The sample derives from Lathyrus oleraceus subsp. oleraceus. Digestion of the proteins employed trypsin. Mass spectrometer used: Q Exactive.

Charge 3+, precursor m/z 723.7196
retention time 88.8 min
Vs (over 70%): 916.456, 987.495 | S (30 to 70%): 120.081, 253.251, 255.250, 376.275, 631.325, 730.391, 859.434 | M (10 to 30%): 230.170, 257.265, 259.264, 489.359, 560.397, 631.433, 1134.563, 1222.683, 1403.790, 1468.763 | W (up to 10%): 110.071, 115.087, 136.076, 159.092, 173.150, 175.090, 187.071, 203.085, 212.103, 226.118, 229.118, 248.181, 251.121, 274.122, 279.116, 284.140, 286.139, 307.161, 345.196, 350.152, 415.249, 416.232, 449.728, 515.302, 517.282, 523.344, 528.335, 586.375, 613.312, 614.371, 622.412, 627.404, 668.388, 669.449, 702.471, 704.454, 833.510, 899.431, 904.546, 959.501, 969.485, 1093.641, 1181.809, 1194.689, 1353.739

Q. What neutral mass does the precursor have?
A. 2168.137 Da, which is the difference m/z − 1.00728 multiplied by 3.

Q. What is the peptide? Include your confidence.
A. (tmt)-DATNVEGAFMAMAAAIK(tmt)
ID confidence: very high, 99%

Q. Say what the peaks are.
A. immonium F 120.081 | MA-CO internal 175.090 | EG internal 187.071 | MA internal 203.085 | VE internal 229.118 | intact tag 230.170 | FM-CO internal 251.121 | AMA internal 274.122 | FM internal 279.116 | VEG internal 286.139 | b1 345.196 | AFM internal 350.152 | y1 376.275 | b2 416.232 | y2 489.359 | b3 517.282 | y3 560.397 | b4-H2O 613.312 | b4 631.325 | y4 631.433 | y5 702.471 | b5 730.391 | y6 833.510 | b6 859.434 | b7-NH3 899.431 | y7 904.546 | b7 916.456 | a8 959.501 | b8-H2O 969.485 | b8 987.495 | b9 1134.563

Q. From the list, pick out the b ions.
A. b1, b2, b3, b4, b5, b6, b7, b8 and b9.

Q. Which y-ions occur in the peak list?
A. y1, y2, y3, y4, y5, y6 and y7.